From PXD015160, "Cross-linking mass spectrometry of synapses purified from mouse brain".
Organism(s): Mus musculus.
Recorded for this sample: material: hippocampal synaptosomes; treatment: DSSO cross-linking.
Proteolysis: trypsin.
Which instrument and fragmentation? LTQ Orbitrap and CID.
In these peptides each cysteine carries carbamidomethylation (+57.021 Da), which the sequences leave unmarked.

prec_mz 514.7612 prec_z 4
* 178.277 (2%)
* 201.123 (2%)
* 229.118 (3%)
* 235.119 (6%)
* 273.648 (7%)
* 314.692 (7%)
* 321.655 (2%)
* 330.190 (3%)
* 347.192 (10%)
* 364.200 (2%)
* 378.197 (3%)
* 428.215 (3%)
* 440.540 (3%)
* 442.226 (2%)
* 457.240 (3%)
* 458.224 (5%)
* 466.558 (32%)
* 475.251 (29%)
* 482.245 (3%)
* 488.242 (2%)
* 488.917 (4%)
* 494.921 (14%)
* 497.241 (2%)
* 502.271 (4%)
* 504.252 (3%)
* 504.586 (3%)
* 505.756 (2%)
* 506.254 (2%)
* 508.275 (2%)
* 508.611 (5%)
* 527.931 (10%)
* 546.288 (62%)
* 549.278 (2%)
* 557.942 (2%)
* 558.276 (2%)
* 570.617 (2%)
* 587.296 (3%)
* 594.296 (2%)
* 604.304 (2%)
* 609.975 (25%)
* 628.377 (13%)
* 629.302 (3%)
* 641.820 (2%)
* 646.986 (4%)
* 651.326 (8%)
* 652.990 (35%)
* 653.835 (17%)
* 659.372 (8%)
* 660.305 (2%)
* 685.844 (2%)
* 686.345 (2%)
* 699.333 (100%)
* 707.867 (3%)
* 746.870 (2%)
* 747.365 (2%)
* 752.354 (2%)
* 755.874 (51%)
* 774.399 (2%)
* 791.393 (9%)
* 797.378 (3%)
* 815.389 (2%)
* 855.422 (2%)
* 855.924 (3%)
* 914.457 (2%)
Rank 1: VERPCLQRQDDIAQAEK (very strong, 99%)
Modifications: only the fixed ones
Calculated monoisotopic mass: 2055.0167 Da
Bond coverage: 12 of 16
Observed mass: 2055.016 Da
Order not fixed by the main ion series: P4-C5, R8-D10, E16-K17
Peak annotations:
* 178.277 (2%) ?
* 201.123 (2%) a(2)+
* 229.118 (3%) b(2)+
* 235.119 (6%) ?
* 273.648 (7%) y(5)++
* 314.692 (7%) ?
* 321.655 (2%) b(5)++
* 330.190 (3%) y(6)++
* 347.192 (10%) y(3)+
* 364.200 (2%) ?
* 378.197 (3%) b(6)++
* 428.215 (3%) b(10)+++
* 440.540 (3%) ?
* 442.226 (2%) b(7)++
* 457.240 (3%) y(4)-H2O+
* 458.224 (5%) y(4)-NH3+
* 466.558 (32%) b(11)+++
* 475.251 (29%) y(4)+
* 482.245 (3%) ?
* 488.242 (2%) ?
* 488.917 (4%) ?
* 494.921 (14%) ?
* 497.241 (2%) ?
* 502.271 (4%) ?
* 504.252 (3%) b(12)+++
* 504.586 (3%) b(12)+++ 13C
* 505.756 (2%) ?
* 506.254 (2%) ?
* 508.275 (2%) ?
* 508.611 (5%) ?
* 527.931 (10%) b(13)+++
* 546.288 (62%) y(5)+
* 549.278 (2%) ?
* 557.942 (2%) y(14)+++
* 558.276 (2%) y(14)+++ 13C
* 570.617 (2%) b(14)+++
* 587.296 (3%) y(10)++
* 594.296 (2%) b(15)+++
* 604.304 (2%) ?
* 609.975 (25%) y(15)+++
* 628.377 (13%) ?
* 629.302 (3%) ?
* 641.820 (2%) b(10)++
* 646.986 (4%) ?
* 651.326 (8%) y(11)++
* 652.990 (35%) y(16)+++
* 653.835 (17%) ?
* 659.372 (8%) y(6)+
* 660.305 (2%) ?
* 685.844 (2%) ?
* 686.345 (2%) ?
* 699.333 (100%) b(11)++
* 707.867 (3%) y(12)++
* 746.870 (2%) b(12)-H2O++
* 747.365 (2%) b(12)-NH3++
* 752.354 (2%) ?
* 755.874 (51%) b(12)++
* 774.399 (2%) y(7)+
* 791.393 (9%) b(13)++
* 797.378 (3%) ?
* 815.389 (2%) ?
* 855.422 (2%) b(14)++
* 855.924 (3%) b(14)++ 13C
* 914.457 (2%) y(15)++